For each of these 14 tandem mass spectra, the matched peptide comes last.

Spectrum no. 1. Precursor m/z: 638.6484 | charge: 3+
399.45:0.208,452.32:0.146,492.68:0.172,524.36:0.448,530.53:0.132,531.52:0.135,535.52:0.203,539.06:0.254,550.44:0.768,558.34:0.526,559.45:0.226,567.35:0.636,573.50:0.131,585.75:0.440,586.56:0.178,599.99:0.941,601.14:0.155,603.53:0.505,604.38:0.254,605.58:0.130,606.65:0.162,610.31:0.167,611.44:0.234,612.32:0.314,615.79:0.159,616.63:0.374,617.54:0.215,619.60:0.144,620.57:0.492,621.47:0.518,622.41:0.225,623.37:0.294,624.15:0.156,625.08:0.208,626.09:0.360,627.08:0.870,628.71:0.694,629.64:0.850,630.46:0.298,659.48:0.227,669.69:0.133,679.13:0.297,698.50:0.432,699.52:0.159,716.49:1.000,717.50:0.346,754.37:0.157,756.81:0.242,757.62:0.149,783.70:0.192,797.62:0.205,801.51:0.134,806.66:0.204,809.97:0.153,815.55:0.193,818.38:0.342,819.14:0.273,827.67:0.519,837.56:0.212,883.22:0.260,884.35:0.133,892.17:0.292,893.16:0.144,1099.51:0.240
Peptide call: MEGKVEYFDVGTPLSNK
Certainty: 0.99
Close rivals: none
Modifications: none; Chemical formula: C85H132N20O28S; Residues the ladder does not order: E2-E6, P13-K17
Fragment ions: b8^2 = 492.68 | b9^2 = 550.44 | y5 = 558.34 | y5 13C = 559.45 | b10^2 = 599.99 | y11^2 = 620.57 | b11^2 = 628.71 | y6 = 659.48 | b12^2 = 679.13 | y7 = 716.49 | y7 13C = 717.50 | y8 = 815.55 | y15^2 or b15^2 = 827.67 | b7 = 837.56 | y16^2 = 892.17 | b9 = 1099.51

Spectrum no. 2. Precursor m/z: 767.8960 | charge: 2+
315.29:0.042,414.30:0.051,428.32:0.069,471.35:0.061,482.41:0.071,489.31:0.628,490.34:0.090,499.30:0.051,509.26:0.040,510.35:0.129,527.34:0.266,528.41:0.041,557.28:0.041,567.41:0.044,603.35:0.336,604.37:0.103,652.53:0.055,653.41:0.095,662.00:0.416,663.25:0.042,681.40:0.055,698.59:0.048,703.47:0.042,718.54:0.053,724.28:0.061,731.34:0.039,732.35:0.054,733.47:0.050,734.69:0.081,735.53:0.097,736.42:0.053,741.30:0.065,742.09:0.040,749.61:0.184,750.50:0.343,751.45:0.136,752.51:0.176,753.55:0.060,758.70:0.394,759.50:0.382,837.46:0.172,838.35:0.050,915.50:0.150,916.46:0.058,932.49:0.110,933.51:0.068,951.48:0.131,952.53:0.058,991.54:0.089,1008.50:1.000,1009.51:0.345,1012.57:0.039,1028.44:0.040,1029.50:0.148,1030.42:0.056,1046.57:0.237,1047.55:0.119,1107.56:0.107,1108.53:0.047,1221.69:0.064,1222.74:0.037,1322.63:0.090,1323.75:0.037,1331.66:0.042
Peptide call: VITNVGNAYNPSTGK
Certainty: 0.99
Close rivals: none
Modifications: none; Chemical formula: C66H107N19O23; Residues the ladder does not order: A8-Y9, P11-T13, G14-K15
Fragment ions: b4 = 428.32 | y5-H2O = 471.35 | y5 = 489.31 | y5 13C = 490.34 | a5 = 499.30 | b5-H2O = 509.26 | b5-NH3 = 510.35 | b5 = 527.34 | b5 13C = 528.41 | b6-NH3 = 567.41 | y6 = 603.35 | y6 13C = 604.37 | y13^2 = 662.00 | b7-NH3 = 681.40 | y14^2 = 718.54 | b8-NH3 = 752.51 | b8-NH3 13C = 753.55 | precursor-H2O^2 = 758.70 | y8 = 837.46 | y8 13C = 838.35 | b9-NH3 = 915.50 | b9-NH3 13C = 916.46 | b9 = 932.49 | y9 = 951.48 | y9 13C = 952.53 | y10-NH3 = 991.54 | y10 = 1008.50 | y10 13C = 1009.51 | b10-H2O = 1028.44 | b10-NH3 = 1029.50 | b10-NH3 13C = 1030.42 | b10 = 1046.57 | b10 13C = 1047.55 | y11 = 1107.56 | y11 13C = 1108.53 | y12 = 1221.69 | y12 13C = 1222.74 | y13 = 1322.63 | y13 13C = 1323.75 | b13 = 1331.66

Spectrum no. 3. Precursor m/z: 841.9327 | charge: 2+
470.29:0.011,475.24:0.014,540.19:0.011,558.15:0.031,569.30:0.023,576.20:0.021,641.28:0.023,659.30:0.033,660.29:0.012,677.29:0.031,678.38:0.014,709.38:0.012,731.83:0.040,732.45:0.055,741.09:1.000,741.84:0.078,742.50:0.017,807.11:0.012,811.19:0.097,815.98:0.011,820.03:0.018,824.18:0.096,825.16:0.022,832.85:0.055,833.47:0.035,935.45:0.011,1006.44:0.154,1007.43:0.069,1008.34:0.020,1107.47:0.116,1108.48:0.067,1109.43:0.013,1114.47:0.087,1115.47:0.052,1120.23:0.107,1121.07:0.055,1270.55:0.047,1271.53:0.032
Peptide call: TTPLYTPSIIEEYR
Certainty: 0.90
Close rivals: none
Modifications: none; Chemical formula: C77H119N17O25; Residues the ladder does not order: P3-L4, P7-I9, I10-R14
Fragment ions: b5-H2O = 558.15 | b5 = 576.20 | b6-H2O = 659.30 | b6-H2O 13C = 660.29 | b6 = 677.29 | b6 13C = 678.38 | y5 = 709.38 | y12-H2O^2 = 731.83 | y12^2 = 741.09 | precursor-H2O^2 = 832.85 | y8 = 1006.44 | y8 13C = 1007.43 | y9 = 1107.47 | y9 13C = 1108.48 | y10 = 1270.55 | y10 13C = 1271.53

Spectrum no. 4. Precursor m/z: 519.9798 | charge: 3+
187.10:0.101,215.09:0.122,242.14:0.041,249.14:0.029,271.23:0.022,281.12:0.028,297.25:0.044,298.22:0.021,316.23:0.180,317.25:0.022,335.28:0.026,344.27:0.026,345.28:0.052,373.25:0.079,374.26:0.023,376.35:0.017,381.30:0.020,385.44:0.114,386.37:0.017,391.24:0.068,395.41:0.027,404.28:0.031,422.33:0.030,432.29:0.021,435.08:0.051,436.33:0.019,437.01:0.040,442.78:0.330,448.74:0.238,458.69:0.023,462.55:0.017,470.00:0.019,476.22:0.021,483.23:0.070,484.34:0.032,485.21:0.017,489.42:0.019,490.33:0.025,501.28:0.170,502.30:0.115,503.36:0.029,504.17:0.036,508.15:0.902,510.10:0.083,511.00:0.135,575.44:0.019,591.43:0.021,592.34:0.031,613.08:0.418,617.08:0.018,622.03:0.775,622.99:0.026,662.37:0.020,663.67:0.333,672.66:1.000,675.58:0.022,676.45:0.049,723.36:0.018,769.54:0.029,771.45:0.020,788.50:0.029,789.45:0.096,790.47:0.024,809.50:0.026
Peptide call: DVTPTKFPTVLVIK
Certainty: 0.90
Close rivals: none
Modifications: none; Chemical formula: C74H124N16O20; Residues the ladder does not order: D1-V2, P4-F7, P8-K14
Fragment ions: a2 = 187.10 | b2 = 215.09 | b3 = 316.23 | y7^2 = 385.44 | y12^3 = 448.74 | y11-H2O^2 = 613.08 | y11^2 = 622.03 | y12-H2O^2 = 663.67 | y6 or y12^2 = 672.66 | y7 = 769.54 | b7 = 789.45 | b7 13C = 790.47

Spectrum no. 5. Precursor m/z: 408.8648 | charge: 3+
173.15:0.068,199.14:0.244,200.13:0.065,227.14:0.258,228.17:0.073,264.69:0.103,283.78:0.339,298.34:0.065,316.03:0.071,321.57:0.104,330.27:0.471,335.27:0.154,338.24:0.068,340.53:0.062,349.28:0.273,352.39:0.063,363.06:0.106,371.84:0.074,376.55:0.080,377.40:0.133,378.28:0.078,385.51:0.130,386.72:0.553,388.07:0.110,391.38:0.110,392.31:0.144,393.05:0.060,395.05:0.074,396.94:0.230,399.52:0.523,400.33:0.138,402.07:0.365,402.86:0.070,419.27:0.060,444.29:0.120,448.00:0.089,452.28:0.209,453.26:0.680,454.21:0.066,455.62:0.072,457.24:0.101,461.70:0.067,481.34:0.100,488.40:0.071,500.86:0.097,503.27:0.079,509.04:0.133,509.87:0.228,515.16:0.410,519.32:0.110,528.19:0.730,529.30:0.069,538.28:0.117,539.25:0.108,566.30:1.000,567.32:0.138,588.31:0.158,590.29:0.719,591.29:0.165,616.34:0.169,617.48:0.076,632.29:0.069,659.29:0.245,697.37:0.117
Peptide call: RGENAMLDYR
Certainty: 0.99
Close rivals: none
Modifications: none; Chemical formula: C50H81N17O17S; Residues the ladder does not order: R1-N4, Y9-R10
Fragment ions: y3^2 = 227.14 | b5^2 = 264.69 | y4^2 = 283.78 | b6^2 = 330.27 | y2 = 338.24 | y5^2 = 349.28 | b7^2 = 386.72 | b8^2 = 444.29 | y3 = 453.26 | y3 13C = 454.21 | b4 = 457.24 | b5 = 528.19 | b5 13C = 529.30 | y4 = 566.30 | y4 13C = 567.32 | b6 = 659.29 | y5 = 697.37

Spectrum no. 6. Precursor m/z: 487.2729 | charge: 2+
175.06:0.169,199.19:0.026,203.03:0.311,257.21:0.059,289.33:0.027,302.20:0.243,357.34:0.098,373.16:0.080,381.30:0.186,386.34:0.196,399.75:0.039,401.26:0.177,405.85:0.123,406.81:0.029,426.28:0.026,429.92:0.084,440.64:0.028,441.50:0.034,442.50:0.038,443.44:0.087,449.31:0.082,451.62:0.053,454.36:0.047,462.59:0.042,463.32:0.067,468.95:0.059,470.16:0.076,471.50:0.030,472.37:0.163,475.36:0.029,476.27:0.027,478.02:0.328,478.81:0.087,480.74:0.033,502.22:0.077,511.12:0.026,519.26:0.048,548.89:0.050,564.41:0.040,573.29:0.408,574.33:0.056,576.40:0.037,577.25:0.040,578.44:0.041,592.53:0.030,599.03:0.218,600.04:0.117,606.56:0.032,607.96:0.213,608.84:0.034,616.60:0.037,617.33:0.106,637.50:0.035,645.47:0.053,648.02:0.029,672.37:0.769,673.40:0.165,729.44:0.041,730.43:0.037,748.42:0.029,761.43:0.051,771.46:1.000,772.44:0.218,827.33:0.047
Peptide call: AMVVTDPLK
Certainty: 0.99
Close rivals: none
Modifications: none; Chemical formula: C43H76N10O13S; Residues the ladder does not order: A1-M2, P7-K9
Fragment ions: a2 = 175.06 | b2 = 203.03 | b3 = 302.20 | y3 = 357.34 | y7^2 = 386.34 | b4 = 401.26 | y4-H2O = 454.36 | y4 = 472.37 | precursor-H2O^2 = 478.02 | b5 = 502.22 | y5 = 573.29 | y5 13C = 574.33 | b6 = 617.33 | y6 = 672.37 | y6 13C = 673.40 | y7 = 771.46 | y7 13C = 772.44

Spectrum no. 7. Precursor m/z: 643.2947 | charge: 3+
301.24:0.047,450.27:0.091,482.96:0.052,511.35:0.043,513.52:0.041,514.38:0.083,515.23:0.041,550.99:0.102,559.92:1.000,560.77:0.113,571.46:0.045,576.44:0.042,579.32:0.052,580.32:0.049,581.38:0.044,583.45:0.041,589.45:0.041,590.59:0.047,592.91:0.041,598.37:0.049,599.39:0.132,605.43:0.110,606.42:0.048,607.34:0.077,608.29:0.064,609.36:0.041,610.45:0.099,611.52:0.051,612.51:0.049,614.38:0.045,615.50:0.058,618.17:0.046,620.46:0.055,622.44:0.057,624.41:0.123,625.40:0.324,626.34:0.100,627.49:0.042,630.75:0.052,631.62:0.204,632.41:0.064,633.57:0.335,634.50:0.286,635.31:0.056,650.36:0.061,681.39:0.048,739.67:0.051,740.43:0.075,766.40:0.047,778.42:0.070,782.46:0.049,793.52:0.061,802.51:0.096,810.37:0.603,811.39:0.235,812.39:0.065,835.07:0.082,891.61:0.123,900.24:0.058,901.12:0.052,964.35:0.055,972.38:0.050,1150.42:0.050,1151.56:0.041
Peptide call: YREMTEPGGEKAESSEK
Certainty: 0.99
Close rivals: none
Modifications: none; Chemical formula: C79H126N22O32S; Residues the ladder does not order: Y1-T5, P7-E10, S14-E16
Fragment ions: y4 = 450.27 | y11-H2O^2 = 550.99 | y11^2 = 559.92 | y5 = 579.32 | y12^2 = 624.41 | y6 = 650.36 | b5 = 681.39 | y7 = 778.42 | b6 = 810.37 | b6 13C = 811.39 | b16^2 = 891.61 | b10 = 1150.42 | b10 13C = 1151.56

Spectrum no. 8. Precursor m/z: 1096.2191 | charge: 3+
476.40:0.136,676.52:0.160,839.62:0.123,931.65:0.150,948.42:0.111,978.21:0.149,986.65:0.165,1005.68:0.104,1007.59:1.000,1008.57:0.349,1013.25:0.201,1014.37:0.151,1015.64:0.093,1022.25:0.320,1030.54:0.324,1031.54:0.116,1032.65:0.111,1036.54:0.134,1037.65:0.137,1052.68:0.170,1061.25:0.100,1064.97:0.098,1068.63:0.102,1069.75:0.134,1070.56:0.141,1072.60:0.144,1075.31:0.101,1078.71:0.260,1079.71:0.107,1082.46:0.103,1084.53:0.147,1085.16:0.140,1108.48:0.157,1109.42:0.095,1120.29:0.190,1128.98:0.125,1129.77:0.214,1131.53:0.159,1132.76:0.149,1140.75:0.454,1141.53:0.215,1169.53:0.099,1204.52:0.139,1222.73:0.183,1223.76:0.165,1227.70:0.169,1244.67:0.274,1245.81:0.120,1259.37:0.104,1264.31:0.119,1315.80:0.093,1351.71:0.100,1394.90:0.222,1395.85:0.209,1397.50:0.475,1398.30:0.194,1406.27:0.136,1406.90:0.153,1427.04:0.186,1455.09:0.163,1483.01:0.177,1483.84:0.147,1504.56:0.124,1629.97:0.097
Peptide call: FNVDPSTGLVTLAQTLDYENTPAYQLLFR
Certainty: 0.90
Close rivals: none
Modifications: none; Chemical formula: C150H228N36O47; Residues the ladder does not order: F1-D4, P5-V10, Q14-Y18, N20-T21, P22-A23, Y24-L26, L27-R29
Fragment ions: y5 or y11^2 = 676.52 | y6 = 839.62 | y16^2 = 986.65 | y8 = 1007.59 | y8 13C = 1008.57 | y17^2 = 1022.25 | b10 = 1030.54 | b10 13C = 1031.54 | y18-H2O^2 = 1069.75 | y18^2 = 1078.71 | y19^2 = 1128.98 | b11 or b21-H2O^2 = 1131.53 | b21^2 = 1140.75 | y10 = 1222.73 | y10 13C = 1223.76 | b12 = 1244.67 | b12 13C = 1245.81 | b13 = 1315.80 | y11 = 1351.71 | y25-H2O^2 = 1397.50 | y25^2 = 1406.27 | b26^2 = 1427.04

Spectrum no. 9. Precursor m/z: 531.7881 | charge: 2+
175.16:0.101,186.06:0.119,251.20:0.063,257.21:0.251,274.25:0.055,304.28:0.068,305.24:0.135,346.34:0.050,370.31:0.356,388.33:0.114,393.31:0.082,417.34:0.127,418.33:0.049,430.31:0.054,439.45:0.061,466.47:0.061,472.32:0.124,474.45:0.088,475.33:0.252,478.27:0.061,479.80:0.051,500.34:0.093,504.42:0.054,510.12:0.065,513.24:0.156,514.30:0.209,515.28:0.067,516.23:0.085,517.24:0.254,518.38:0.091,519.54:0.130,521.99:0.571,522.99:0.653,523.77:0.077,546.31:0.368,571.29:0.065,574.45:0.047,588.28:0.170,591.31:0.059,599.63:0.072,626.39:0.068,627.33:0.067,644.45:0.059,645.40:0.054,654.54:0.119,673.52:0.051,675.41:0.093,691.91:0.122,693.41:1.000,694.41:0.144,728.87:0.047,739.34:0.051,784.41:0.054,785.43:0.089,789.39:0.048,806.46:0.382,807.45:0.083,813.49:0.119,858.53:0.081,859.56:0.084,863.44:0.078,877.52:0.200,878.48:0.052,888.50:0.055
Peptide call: NAALFASNVR
Certainty: 0.99
Close rivals: none
Modifications: none; Chemical formula: C46H75N15O14; Residues the ladder does not order: N1-A2
Fragment ions: y1 = 175.16 | b2 = 186.06 | b3 = 257.21 | y2 = 274.25 | b4 = 370.31 | y3 = 388.33 | y8^2 = 439.45 | y4 = 475.33 | b5-NH3 = 500.34 | b5 = 517.24 | b5 13C = 518.38 | precursor-H2O^2 = 522.99 | y5 = 546.31 | b6-NH3 = 571.29 | b6 = 588.28 | b7 = 675.41 | y6 = 693.41 | y6 13C = 694.41 | b8 = 789.39 | y7 = 806.46 | y7 13C = 807.45 | y8-H2O = 859.56 | y8 = 877.52 | y8 13C = 878.48 | b9 = 888.50

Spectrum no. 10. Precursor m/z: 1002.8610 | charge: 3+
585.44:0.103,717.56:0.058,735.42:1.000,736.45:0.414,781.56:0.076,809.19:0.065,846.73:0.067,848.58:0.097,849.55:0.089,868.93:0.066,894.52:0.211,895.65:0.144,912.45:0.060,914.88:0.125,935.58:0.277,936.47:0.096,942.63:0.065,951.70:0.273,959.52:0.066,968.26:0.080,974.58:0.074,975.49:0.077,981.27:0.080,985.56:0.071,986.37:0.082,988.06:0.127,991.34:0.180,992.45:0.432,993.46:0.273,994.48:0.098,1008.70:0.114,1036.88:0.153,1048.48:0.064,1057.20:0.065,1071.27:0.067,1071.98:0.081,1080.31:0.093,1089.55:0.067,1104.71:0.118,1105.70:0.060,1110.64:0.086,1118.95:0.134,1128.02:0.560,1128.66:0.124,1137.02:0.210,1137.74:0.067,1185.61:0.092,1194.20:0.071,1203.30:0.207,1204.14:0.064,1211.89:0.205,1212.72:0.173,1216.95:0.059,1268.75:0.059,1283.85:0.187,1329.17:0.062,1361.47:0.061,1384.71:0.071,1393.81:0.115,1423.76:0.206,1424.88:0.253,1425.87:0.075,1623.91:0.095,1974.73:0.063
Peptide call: ILTEQPVINTNTVSIDYLGSLPEGTFGK
Certainty: 0.90
Close rivals: none
Modifications: none; Chemical formula: C135H216N32O45; Residues the ladder does not order: I1-Q5, P6-V7, N9-V13, S14-I15, E23-K28
Fragment ions: b5 = 585.44 | y7 = 735.42 | y7 13C = 736.45 | b7 = 781.56 | y8 = 848.58 | b8 = 894.52 | b8 13C = 895.65 | y9 = 935.58 | y9 13C = 936.47 | b17-H2O^2 = 942.63 | b17^2 = 951.70 | y10-H2O = 974.58 | y10-NH3 = 975.49 | y10 = 992.45 | y10 13C = 993.46 | b19^2 = 1036.88 | y20^2 = 1057.20 | b20-H2O^2 = 1071.27 | b20^2 = 1080.31 | y21-H2O^2 = 1104.71 | b21-H2O^2 = 1128.02 | b21^2 = 1137.02 | b22^2 = 1185.61 | y23^2 = 1211.89 | y12 = 1268.75 | b13 = 1423.76 | b15 = 1623.91

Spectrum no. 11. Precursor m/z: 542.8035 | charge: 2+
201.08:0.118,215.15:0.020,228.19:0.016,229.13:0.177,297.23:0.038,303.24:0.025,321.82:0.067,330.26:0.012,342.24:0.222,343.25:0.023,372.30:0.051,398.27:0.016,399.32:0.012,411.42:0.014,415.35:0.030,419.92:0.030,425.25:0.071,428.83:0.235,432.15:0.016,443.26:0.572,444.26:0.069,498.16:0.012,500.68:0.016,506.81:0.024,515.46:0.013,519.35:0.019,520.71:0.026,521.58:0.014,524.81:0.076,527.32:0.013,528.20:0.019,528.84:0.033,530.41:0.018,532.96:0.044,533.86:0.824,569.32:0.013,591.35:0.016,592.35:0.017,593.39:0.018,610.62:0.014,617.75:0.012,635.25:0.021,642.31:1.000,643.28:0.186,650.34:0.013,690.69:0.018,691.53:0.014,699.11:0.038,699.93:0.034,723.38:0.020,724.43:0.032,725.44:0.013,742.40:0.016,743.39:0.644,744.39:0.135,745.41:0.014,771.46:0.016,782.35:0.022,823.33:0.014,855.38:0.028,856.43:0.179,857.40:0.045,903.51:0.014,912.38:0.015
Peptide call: DLLTPLEQR
Certainty: 0.99
Close rivals: none
Modifications: none; Chemical formula: C47H81N13O16; Residues the ladder does not order: D1-L2, P5-E7, Q8-R9
Fragment ions: a2 = 201.08 | b2 = 229.13 | y2 = 303.24 | y5^2 = 321.82 | b3 = 342.24 | y6^2 = 372.30 | b4-H2O = 425.25 | y7^2 = 428.83 | b4 = 443.26 | b4 13C = 444.26 | precursor-H2O^2 = 533.86 | y5 = 642.31 | y5 13C = 643.28 | y6 = 743.39 | y6 13C = 744.39 | b7 = 782.35 | y7 = 856.43 | y7 13C = 857.40

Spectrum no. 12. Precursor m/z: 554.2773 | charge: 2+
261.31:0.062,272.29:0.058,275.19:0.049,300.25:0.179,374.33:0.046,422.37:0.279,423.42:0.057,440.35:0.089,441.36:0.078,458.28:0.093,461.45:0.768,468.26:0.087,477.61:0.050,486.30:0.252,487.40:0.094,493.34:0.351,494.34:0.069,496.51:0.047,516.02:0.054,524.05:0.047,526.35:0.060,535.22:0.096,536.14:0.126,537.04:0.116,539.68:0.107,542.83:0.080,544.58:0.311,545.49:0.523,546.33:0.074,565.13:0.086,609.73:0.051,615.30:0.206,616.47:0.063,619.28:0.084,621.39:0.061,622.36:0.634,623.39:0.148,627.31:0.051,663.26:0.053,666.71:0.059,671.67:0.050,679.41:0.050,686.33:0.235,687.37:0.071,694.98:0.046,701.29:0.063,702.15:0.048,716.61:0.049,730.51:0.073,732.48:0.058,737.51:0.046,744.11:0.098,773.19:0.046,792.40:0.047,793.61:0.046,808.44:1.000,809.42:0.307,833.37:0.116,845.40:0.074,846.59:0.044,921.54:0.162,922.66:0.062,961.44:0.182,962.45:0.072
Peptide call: ADIWEAFQK
Certainty: 0.99
Close rivals: none
Modifications: none; Chemical formula: C52H74N12O15; Residues the ladder does not order: A1-D2
Fragment ions: a3 = 272.29 | y2 = 275.19 | b3 = 300.25 | y3 = 422.37 | y3 13C = 423.42 | a4 = 458.28 | y7^2 = 461.45 | b4-H2O = 468.26 | b4 = 486.30 | b4 13C = 487.40 | y4 = 493.34 | y4 13C = 494.34 | precursor-H2O^2 = 545.49 | b5 = 615.30 | b5 13C = 616.47 | y5 = 622.36 | y5 13C = 623.39 | b6 = 686.33 | b6 13C = 687.37 | y6 = 808.44 | y6 13C = 809.42 | b7 = 833.37 | y7 = 921.54 | y7 13C = 922.66 | b8 = 961.44 | b8 13C = 962.45

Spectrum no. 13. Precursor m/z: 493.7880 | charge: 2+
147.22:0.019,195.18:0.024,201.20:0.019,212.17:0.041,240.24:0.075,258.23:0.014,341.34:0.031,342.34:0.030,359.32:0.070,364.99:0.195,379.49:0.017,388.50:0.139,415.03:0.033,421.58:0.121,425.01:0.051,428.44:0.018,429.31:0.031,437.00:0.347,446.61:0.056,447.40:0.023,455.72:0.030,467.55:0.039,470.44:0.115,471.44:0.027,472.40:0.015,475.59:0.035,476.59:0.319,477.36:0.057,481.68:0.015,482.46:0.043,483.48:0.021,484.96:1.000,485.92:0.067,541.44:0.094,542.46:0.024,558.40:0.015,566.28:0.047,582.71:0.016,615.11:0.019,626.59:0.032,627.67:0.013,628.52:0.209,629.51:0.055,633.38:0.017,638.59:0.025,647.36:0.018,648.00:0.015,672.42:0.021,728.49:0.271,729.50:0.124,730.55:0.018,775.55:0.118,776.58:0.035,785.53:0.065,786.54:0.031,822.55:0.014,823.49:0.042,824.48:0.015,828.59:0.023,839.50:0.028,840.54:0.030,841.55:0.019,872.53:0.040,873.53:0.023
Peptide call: NPFSAPLLK
Certainty: 0.99
Close rivals: none
Modifications: none; Chemical formula: C47H75N11O12; Residues the ladder does not order: P6-L8
Fragment ions: y1 = 147.22 | b2-NH3 = 195.18 | b2 = 212.17 | b3-H2O = 341.34 | b3 = 359.32 | y7^2 = 388.50 | b4-NH3 = 429.31 | y8^2 = 437.00 | y4 = 470.44 | y4 13C = 471.44 | precursor-H2O^2 = 484.96 | y5 = 541.44 | y5 13C = 542.46 | y6 = 628.52 | y6 13C = 629.51 | y7 = 775.55 | y7 13C = 776.58 | b8-NH3 = 823.49 | b8-NH3 13C = 824.48 | b8 = 840.54 | b8 13C = 841.55 | y8 = 872.53 | y8 13C = 873.53

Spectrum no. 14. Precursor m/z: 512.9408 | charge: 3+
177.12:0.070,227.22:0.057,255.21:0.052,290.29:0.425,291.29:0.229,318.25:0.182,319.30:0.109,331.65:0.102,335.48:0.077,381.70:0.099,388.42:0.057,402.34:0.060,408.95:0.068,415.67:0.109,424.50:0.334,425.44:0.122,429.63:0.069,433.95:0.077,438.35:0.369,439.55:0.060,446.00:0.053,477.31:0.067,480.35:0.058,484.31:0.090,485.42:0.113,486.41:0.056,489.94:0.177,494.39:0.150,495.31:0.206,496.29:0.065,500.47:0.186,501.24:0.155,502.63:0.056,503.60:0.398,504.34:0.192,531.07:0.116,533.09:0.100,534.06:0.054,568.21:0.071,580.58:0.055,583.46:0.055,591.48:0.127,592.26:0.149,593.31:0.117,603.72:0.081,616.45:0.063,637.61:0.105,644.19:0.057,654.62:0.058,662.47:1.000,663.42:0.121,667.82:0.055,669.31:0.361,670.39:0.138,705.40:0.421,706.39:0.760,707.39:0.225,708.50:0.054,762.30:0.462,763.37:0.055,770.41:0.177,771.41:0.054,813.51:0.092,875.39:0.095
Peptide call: TAM[+15.9949]NVNDIFLAIAK
Certainty: 0.99
Close rivals: none
Modifications: oxidation on M3; Chemical formula: C68H113N17O21S; From protein: small monomeric GTPase (CGI_10016941, K1R1Q8); Residues the ladder does not order: T1-V5, F9-L10, I12-K14
Fragment ions: b7^2 = 381.70 | y7^2 = 388.42 | y4 = 402.34 | b8^2 = 438.35 | y8^2 = 446.00 | b5 = 533.09 | b11^2 = 603.72 | y6 = 662.47 | y6 13C = 663.42 | b7 = 762.30 | b7 13C = 763.37 | b8 = 875.39

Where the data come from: Biological source: Magallana gigas. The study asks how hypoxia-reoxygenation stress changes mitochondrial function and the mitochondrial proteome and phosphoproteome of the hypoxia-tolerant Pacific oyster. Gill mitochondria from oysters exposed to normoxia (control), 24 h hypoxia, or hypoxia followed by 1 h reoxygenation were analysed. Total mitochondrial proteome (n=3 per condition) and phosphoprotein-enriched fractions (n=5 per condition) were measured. Sample conditions: material: gill mitochondria; extract: phosphoprotein-enriched mitochondrial proteins. The proteins were cleaved with trypsin. Fragment tolerance: 0.5 m/z.